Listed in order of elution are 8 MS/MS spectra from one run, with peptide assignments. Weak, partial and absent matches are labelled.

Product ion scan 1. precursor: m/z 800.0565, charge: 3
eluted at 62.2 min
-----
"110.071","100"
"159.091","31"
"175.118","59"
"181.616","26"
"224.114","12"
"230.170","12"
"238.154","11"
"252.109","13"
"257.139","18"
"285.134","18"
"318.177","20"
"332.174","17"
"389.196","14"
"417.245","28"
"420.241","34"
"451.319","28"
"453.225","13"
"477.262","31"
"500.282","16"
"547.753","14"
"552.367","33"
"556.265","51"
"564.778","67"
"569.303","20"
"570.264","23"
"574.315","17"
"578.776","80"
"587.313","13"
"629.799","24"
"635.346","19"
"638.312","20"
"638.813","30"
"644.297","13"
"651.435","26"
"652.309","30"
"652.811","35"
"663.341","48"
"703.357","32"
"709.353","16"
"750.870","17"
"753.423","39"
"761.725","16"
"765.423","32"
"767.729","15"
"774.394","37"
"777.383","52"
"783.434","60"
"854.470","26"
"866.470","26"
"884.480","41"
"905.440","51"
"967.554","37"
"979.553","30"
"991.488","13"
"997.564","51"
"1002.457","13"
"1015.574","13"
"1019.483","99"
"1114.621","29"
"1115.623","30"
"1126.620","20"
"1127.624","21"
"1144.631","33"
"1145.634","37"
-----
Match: (tmtpro)-DGWNQNHFITPVST(ph)LER, 90%; or (tmtpro)-DGWNQNHFITPVS(ph)TLER, 10%
The doubt is over which residue is modified.
Mass error: +1.6 ppm; Cleavages seen: 10 of 16; Protein match: Plakophilin-4 (PKP4, Q99569)
Identified fragments under the best match: 110.071 Imm-H, 159.091 Imm-W, 175.118 y1, 224.114 int(NH-CO), 252.109 int(NH), 257.139 int(HF-CO), 285.134 int(HF), 417.245 y3, 420.241 b1, 477.262 b2, 500.282 y4-H3PO4, 570.264 b7-NH3++, 578.776 b7++, 587.313 y5-H3PO4, 635.346 a3, 652.309 b8++, 652.811 b8++ isotope, 663.341 b3, 777.383 b4, 783.434 y7-H3PO4, 884.480 y8-H3PO4, 905.440 b5, 991.488 a6, 997.564 y9-H3PO4, 1002.457 b6-NH3, 1019.483 b6, 1144.631 y10-H3PO4, 1145.634 y10-H3PO4 isotope

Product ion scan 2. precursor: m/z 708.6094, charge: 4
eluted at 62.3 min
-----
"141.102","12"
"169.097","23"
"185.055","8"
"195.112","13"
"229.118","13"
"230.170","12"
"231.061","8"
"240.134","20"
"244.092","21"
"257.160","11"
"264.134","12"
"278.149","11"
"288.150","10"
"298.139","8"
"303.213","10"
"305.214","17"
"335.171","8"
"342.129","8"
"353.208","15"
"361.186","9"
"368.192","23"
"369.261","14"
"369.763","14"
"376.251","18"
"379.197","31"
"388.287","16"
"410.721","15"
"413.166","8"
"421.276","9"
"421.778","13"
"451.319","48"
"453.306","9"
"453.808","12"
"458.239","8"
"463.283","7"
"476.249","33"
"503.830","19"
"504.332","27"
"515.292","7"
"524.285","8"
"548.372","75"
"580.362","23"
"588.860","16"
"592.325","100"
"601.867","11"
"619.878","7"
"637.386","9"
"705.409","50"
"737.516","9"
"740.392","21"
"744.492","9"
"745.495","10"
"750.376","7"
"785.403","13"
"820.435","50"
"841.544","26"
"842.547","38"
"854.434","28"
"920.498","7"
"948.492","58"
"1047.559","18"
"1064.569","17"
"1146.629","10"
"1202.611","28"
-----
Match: (tmtpro)-ASEIDQVVPAAQSS(ph)PINC(cam)EK(tmtpro), 75%; or (tmtpro)-ASEIDQVVPAAQS(ph)SPINC(cam)EK(tmtpro), 20%
The doubt is over which residue is modified.
Protein match: Ubiquitin carboxyl-terminal hydrolase 1 (USP1, O94782)
Identified fragments under the best match: 240.134 int(PAA), 305.214 cleaved tag, 368.192 int(PAAQ), 376.251 b1, 451.319 y1, 463.283 b2, 580.362 y2, 592.325 b3, 705.409 b4, 740.392 y3, 820.435 b5, 854.434 y4, 920.498 a6, 948.492 b6, 1047.559 b7, 1064.569 y6, 1146.629 b8

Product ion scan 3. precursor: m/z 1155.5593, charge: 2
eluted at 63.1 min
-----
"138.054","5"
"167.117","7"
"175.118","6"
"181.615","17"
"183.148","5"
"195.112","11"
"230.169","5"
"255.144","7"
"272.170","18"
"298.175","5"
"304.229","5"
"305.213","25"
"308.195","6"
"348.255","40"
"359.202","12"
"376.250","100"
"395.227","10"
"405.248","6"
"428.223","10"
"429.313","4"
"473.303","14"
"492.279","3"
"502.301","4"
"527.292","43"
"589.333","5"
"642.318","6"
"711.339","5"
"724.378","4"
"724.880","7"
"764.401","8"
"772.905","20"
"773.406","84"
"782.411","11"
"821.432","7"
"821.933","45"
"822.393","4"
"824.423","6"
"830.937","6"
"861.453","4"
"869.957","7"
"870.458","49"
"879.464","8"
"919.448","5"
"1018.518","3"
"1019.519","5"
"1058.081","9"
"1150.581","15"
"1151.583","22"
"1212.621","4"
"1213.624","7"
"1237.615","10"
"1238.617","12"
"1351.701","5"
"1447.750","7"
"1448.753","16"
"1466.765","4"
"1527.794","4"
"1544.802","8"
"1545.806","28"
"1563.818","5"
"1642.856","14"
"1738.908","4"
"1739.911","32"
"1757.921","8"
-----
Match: (tmtpro)-APPPPIS(ph)PTQLSDVS(ph)SPR, 75%
Identified fragments: 175.118 y1, 255.144 y2-NH3, 272.170 y2, 305.213 cleaved tag, 308.195 int(PPI), 348.255 a1, 359.202 y3, 376.250 b1, 405.248 int(PPPI), 428.223 y4-H3PO4, 473.303 b2, 502.301 int(PPPPI), 527.292 y5-H3PO4, 642.318 y6-H3PO4, 1466.765 b11-NH3

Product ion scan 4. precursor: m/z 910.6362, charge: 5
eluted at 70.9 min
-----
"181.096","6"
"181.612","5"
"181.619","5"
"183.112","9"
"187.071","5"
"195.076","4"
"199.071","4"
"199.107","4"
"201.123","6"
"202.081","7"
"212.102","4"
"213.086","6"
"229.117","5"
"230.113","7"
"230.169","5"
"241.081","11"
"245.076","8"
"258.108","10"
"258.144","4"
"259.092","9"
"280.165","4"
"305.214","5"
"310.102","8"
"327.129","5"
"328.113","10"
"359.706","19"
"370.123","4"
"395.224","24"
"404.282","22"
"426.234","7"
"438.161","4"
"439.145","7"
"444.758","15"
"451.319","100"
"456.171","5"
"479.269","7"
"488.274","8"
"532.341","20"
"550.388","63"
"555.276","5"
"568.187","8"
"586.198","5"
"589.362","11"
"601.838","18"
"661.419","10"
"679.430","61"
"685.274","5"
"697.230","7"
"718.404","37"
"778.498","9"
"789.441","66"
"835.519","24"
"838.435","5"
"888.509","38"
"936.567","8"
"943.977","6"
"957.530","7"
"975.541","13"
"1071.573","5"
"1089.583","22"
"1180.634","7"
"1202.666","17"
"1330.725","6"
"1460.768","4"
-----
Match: (tmtpro)-VQGEAVSNIQENTQT(ph)PTVQEESEEEEVDETGVEVK(tmtpro), 50%; or (tmtpro)-VQGEAVSNIQENTQTPTVQEES(ph)EEEEVDETGVEVK(tmtpro), 20%; or (tmtpro)-VQGEAVSNIQENT(ph)QTPTVQEESEEEEVDETGVEVK(tmtpro), 15%; or (tmtpro)-VQGEAVSNIQENTQTPT(ph)VQEESEEEEVDETGVEVK(tmtpro), 10%
The doubt is over which residue is modified.
Protein match: Nascent polypeptide-associated complex subunit alpha (NACA, Q13765)
Identified fragments under the best match: 181.096 int(PT-H2O), 183.112 int(TV-H2O), 187.071 int(GE), 199.107 int(PT), 201.123 int(TV), 202.081 int(SN), 212.102 int(TQ-H2O), 229.117 int(EV), 230.113 int(TQ), 241.081 int(EE-H2O), 245.076 int(DE), 258.108 int(QE), 258.144 int(AVS), 259.092 int(EE), 305.214 cleaved tag, 404.282 b1, 426.234 int(PTVQ), 451.319 y1, 532.341 b2, 550.388 y2, 555.276 int(PTVQE), 589.362 b3, 661.419 y3-H2O, 679.430 y3, 718.404 b4, 778.498 y4, 789.441 b5, 835.519 y5, 888.509 b6, 936.567 y6, 957.530 b7-H2O, 975.541 b7, 1071.573 b8-H2O, 1089.583 b8, 1180.634 y8, 1202.666 b9, 1330.725 b10

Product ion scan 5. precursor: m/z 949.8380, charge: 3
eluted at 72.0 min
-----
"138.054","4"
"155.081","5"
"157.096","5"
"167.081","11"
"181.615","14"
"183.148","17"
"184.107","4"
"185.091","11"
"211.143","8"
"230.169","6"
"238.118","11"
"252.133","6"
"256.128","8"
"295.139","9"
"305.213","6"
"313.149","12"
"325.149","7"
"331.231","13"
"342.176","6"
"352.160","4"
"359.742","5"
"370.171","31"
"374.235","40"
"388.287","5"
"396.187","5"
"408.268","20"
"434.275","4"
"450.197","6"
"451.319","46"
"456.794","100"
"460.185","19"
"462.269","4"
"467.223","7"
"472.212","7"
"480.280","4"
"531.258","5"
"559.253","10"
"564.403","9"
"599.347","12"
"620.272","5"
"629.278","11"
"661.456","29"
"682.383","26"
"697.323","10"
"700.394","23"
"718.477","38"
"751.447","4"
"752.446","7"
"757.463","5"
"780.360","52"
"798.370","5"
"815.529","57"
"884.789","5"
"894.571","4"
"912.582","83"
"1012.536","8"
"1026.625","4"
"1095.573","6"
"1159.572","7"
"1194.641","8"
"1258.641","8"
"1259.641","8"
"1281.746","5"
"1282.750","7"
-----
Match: (tmtpro)-S(ph)PQTPSQM(ox)VPLPSANPPGPLK(tmtpro), 99%
Mass error: +0.8 ppm; Cleavages seen: 11 of 20; Protein match: B-cell CLL/lymphoma 9-like protein (BCL9L, Q86UU0)
Identified fragments: 155.081 int(PG), 157.096 int(PS-CO), 167.081 int(PS-H2O), 183.148 int(PL-CO), 185.091 int(PS), 211.143 int(PL), 238.118 int(PSA-H2O), 252.133 int(PPG), 256.128 int(PSA), 295.139 int(PSQ-H2O), 305.213 cleaved tag, 313.149 int(PSQ), 331.231 y3++, 359.742 y4++, 370.171 int(PSAN), 408.268 y5++, 451.319 y1, 456.794 y6++, 460.185 int(PSQM(ox)), 462.269 int(PPGPL), 467.223 int(PSANP), 472.212 b1, 559.253 int(PSQM(ox)V), 564.403 y2, 599.347 b3-H3PO4, 661.456 y3, 697.323 b3, 700.394 b4-H3PO4, 718.477 y4, 780.360 b4-H2O, 798.370 b4, 815.529 y5, 912.582 y6, 1012.536 b7-H3PO4, 1026.625 y7, 1159.572 b8-H3PO4, 1258.641 b9-H3PO4, 1259.641 b9-H3PO4 isotope, 1281.746 y10, 1282.750 y10 isotope

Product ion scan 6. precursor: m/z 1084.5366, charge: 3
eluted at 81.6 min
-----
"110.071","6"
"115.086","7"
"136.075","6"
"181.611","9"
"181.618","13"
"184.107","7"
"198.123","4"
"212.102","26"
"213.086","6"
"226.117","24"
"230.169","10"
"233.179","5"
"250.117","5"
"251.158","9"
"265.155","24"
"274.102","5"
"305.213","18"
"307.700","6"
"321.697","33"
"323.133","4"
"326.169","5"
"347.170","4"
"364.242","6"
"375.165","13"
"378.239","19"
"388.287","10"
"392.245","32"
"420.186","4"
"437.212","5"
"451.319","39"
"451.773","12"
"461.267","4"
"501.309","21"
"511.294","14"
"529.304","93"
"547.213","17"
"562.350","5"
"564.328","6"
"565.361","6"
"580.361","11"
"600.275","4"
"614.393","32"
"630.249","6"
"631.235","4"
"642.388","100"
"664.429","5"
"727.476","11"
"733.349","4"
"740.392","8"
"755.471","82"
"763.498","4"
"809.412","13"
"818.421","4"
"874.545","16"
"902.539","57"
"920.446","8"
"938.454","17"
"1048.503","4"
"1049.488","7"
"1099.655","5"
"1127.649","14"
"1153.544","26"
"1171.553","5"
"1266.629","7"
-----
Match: (tmtpro)-SHLIFPQPNYGDTLISQES(ph)C(cam)EK(tmtpro), 98%
Mass error: +0.4 ppm; Cleavages seen: 9 of 21; Protein match: Protocadherin gamma-A11 (PCDHGA11, Q9Y5H2)
Identified fragments: 110.071 Imm-H, 136.075 Imm-Y, 184.107 int(PN-CO), 198.123 int(PQ-CO), 212.102 int(PN), 226.117 int(PQ), 265.155 b2++, 274.102 int(GDT), 305.213 cleaved tag, 321.697 b3++, 375.165 int(PNY), 378.239 b4++, 392.245 b1, 437.212 int(PQPN), 451.319 y1, 451.773 b5++, 501.309 a2, 511.294 b2-H2O, 529.304 b2, 547.213 int(PNYGD), 562.350 y2-H2O, 564.328 b7++, 580.361 y2, 600.275 int(PQPNY), 614.393 a3, 642.388 b3, 727.476 a4, 740.392 y3, 755.471 b4, 809.412 y4-H3PO4, 874.545 a5, 902.539 b5, 938.454 y5-H3PO4, 1099.655 a7, 1127.649 b7, 1153.544 y7-H3PO4, 1266.629 y8-H3PO4

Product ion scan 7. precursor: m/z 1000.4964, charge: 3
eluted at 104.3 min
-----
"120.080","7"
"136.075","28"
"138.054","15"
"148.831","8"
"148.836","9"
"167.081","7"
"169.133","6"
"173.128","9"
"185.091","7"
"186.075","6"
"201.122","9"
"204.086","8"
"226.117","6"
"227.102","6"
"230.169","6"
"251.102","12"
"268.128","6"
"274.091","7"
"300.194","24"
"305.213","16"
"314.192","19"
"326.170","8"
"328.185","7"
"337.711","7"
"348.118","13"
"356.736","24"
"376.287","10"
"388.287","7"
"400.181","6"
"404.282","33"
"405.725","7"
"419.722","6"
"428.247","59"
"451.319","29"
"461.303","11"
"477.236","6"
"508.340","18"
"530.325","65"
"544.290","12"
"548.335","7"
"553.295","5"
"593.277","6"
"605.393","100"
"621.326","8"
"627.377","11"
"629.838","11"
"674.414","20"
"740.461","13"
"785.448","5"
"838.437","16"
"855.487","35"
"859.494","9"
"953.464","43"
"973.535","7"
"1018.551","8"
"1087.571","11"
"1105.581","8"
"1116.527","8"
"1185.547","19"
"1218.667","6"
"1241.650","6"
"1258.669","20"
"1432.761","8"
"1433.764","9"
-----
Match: (tmtpro)-VGS(ph)PLDYSLVDLPSTNGQS(ph)PGK(tmtpro), 99%
Mass error: +2.9 ppm; Cleavages seen: 8 of 21; Protein match: Remodeling and spacing factor 1 (RSF1, Q96T23)
Identified fragments: 136.075 Imm-Y, 167.081 int(PS-H2O), 173.128 int(SL-CO), 185.091 int(PS), 201.122 int(SL), 251.102 int(YS), 305.213 cleaved tag, 326.170 int(PLD), 328.185 int(LVD), 337.711 y4-H3PO4++, 376.287 a1, 400.181 int(PSTN), 404.282 b1, 451.319 y1, 461.303 b2, 508.340 y2, 530.325 b3-H3PO4, 605.393 y3, 627.377 b4-H3PO4, 629.838 y10-H3PO4++, 674.414 y4-H3PO4, 740.461 b5-H3PO4, 838.437 b5, 855.487 b6-H3PO4, 859.494 y6-H3PO4, 953.464 b6, 973.535 y7-H3PO4, 1018.551 b7-H3PO4, 1105.581 b8-H3PO4, 1116.527 b7, 1185.547 b8-H2O, 1218.667 b9-H3PO4, 1258.669 y10-H3PO4, 1432.761 b11-H3PO4, 1433.764 b11-H3PO4 isotope

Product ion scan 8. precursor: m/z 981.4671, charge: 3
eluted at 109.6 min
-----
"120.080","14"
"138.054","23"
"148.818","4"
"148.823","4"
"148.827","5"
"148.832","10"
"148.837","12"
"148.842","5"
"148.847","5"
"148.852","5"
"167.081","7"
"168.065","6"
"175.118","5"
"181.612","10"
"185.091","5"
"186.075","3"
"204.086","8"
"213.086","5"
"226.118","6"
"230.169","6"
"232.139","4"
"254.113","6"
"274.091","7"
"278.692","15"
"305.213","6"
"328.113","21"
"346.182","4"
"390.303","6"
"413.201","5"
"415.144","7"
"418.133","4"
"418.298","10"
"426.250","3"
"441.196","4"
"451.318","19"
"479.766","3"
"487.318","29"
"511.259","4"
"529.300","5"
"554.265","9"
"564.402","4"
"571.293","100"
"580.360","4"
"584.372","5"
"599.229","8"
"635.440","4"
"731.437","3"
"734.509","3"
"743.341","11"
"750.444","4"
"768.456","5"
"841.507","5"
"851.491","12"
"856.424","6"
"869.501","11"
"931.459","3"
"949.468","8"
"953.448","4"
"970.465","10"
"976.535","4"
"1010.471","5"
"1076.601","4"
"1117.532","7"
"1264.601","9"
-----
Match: (tmtpro)-IS(ph)PPSTPSSPDDIFFNLGDPQNGR, 95%
Mass error: -0.8 ppm; Cleavages seen: 10 of 23; Protein match: DENN domain-containing protein 2A (DENND2A, Q9ULE3)
Identified fragments: 120.080 Imm-F, 167.081 int(PS-H2O), 175.118 y1, 185.091 int(PS), 213.086 int(PD), 226.118 int(PQ), 232.139 y2, 305.213 cleaved tag, 328.113 int(PDD), 346.182 y3, 390.303 a1, 415.144 int(SPDD), 418.298 b1, 441.196 int(PDDI), 487.318 b2-H3PO4, 554.265 y5-NH3, 571.293 y5, 584.372 b3-H3PO4, 599.229 int(PSSPDD), 743.341 y7, 768.456 b5-H3PO4, 856.424 y8, 869.501 b6-H3PO4, 949.468 b6-H2O, 953.448 y9-NH3, 970.465 y9, 1117.532 y10, 1264.601 y11

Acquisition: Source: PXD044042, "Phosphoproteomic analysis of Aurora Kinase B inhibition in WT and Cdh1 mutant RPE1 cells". Sample species: Homo sapiens. Proteins were proteolysed with trypsin. The instrument in this experiment was Orbitrap Eclipse; ions were fragmented by HCD.